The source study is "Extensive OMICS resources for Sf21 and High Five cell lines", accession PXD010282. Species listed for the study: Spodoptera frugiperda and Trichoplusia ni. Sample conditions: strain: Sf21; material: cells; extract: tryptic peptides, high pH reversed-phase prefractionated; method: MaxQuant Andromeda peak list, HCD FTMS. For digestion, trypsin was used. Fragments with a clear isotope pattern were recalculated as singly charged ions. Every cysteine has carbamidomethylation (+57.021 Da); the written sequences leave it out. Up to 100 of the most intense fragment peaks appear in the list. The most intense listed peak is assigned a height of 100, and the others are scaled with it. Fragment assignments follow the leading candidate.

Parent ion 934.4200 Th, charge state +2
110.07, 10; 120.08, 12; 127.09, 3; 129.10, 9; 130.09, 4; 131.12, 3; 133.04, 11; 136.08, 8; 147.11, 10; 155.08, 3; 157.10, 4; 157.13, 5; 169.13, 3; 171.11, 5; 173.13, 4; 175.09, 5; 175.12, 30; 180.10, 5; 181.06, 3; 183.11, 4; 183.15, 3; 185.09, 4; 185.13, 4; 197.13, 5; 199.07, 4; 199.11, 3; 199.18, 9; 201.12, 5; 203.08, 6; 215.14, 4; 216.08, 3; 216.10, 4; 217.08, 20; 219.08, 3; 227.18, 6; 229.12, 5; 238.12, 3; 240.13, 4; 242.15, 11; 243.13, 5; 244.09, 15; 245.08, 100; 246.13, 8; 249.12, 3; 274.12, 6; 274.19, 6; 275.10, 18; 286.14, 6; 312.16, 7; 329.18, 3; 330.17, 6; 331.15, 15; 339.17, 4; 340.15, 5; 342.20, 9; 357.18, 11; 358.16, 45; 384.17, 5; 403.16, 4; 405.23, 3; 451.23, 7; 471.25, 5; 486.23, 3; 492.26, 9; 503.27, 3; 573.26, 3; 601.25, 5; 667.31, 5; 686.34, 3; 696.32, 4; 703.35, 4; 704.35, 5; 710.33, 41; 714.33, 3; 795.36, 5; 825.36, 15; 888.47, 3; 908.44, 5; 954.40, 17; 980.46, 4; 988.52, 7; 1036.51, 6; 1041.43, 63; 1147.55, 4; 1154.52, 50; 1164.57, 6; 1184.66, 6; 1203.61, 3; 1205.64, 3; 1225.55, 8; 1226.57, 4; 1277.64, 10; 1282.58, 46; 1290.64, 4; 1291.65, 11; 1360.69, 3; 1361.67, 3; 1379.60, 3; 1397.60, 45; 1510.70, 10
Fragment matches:
* 175.12 = y1
* 274.19 = y2
* 405.23 = y3
* 492.26 = y4
* 710.33 = y6
* 825.36 = y7
* 954.40 = y8
* 1041.43 = y9
* 1154.52 = y10
* 1225.55 = y11
* 1282.58 = y12
* 1397.60 = y13
* 1510.70 = y14
* 245.08 = b2
* 358.16 = b3
* 471.25 = b4
* 714.33 = b7
* 1379.60 = y13-H2O
* 340.15 = b3-H2O
* 696.32 = b7-H2O
* 217.08 = a2
* 330.17 = a3
* 686.34 = a7
* 157.13 = int(AL-CO)
* 173.13 = int(LS-CO)
* 183.11 = int(LS-H2O)
* 185.13 = int(AL)
* 199.18 = int(LL-CO)
* 201.12 = int(LS)
* 215.14 = int(EL-CO)
* 219.08 = int(SM)
* 227.18 = int(LL)
* 229.12 = int(LD)
* 242.15 = int(GAL)
* 243.13 = int(EL)
* 244.09 = int(DGA)
* 286.14 = int(LDG)
* 329.18 = int(GALS)
* 342.20 = int(LLD)
* 357.18 = int(LDGA)
Peptide matches:
1. DELLDGALSEDSMSMVR [99%]
Modified residues: none; Precursor mass error: -4.5 ppm; Matched intensity: 66%; Bonds covered: 14 of 16; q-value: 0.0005; Observed mass: 1866.825 Da; Order taken from the database: D1-E2, S12-M13